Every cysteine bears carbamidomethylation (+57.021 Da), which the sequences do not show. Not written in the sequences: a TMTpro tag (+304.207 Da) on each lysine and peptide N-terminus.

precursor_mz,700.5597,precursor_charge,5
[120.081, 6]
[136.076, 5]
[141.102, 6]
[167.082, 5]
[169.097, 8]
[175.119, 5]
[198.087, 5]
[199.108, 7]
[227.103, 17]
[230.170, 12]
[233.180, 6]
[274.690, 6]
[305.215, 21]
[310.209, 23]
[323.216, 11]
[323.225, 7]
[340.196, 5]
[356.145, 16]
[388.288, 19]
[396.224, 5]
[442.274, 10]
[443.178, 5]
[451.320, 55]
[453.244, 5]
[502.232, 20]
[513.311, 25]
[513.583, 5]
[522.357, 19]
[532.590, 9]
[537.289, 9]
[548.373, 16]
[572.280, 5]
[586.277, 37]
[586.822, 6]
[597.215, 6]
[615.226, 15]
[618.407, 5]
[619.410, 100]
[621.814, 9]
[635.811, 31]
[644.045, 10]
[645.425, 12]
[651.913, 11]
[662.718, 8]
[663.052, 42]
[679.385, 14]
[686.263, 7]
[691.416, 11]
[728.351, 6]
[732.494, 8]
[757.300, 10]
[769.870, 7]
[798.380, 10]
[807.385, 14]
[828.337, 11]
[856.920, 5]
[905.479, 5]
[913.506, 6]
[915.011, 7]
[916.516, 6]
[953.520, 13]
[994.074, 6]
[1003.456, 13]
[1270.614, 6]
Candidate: HAPS[Phospho]PEPAVQGTGVAGVPEESGDAAAIPAK, 90%
Mass error: -1.9 ppm | Matched intensity: 64% | Cleavages seen: 12 of 29 | Protein's organism: Homo sapiens | Observed mass: 3497.762 Da | Residues whose order the peaks leave open: P3-E6, P7-A8, Q10-G11, T12-G13, A15-A26
Ion assignments: {"619.410": "y3", "451.320": "y1", "586.277": "b8++", "635.811": "b9++", "513.311": "b2", "310.209": "y3++", "305.215": "cleaved tag", "502.232": "b6++", "522.357": "y2", "227.103": "int(PE)", "356.145": "int(PEE)", "615.226": "int(PEESGD)", "807.385": "b13++", "679.385": "b4-H3PO4", "1003.456": "b6", "442.274": "b1", "798.380": "b13-H2O++", "537.289": "b8-H3PO4++", "732.494": "y4", "169.097": "int(AP)", "199.108": "int(PE-CO)", "769.870": "b12-H2O++", "728.351": "b11++", "586.822": "b9-H3PO4++", "141.102": "int(AP-CO)", "1270.614": "b9", "856.920": "b14++", "453.244": "b6-H3PO4++", "340.196": "b4-H3PO4++", "905.479": "b6-H3PO4", "443.178": "int(PEES)", "396.224": "int(PAVQ)"}

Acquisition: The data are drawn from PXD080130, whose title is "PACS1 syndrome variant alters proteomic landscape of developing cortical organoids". Sampled organism(s): Homo sapiens. Recorded for this sample: material: cortical organoids. Proteolytic enzyme: trypsin. The peptide ions were fragmented by HCD; the mass spectrometer was Orbitrap Fusion Lumos.